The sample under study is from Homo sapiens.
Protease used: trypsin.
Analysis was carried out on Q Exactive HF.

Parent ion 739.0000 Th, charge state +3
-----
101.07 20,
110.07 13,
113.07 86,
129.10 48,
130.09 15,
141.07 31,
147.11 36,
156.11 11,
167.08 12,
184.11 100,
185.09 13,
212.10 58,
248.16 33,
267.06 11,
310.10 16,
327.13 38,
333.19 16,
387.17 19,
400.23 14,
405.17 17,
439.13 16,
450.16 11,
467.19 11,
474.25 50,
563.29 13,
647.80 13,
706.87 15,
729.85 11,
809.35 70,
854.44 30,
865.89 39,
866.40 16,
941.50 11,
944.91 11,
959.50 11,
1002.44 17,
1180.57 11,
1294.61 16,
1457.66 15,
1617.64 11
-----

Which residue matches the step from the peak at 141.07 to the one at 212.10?
A residue mass of 71.04, that of alanine (A), matches the observed gap of 71.03.

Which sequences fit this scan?
(+26)-NADGTIC(cam)YDSTHYKETWK
Estimated confidence: 85%

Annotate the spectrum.
147.11 [y1 +K], 333.19 [y2 +W], 563.29 [y4 +ET], 854.44 [y6 +YK], 1294.61 [y10], 647.80 [y10 2+], 1457.66 [y11 +Y], 809.35 [y12 2+ +C(cam)], 865.89 [y13 2+ +I], 944.91 [y15 2+ +GT], 1002.44 [y16 2+ +D], 141.07 [b1 +(+26)-N], 212.10 [b2 +A], 327.13 [b3 +D], 129.10 [y1-H2O], 130.09 [y1-NH3], 310.10 [b3-NH3], 467.19 [b5-H2O], 113.07 [a1], 184.11 [a2], 439.13 [int(C(cam)YD)], 110.07 [imm. H]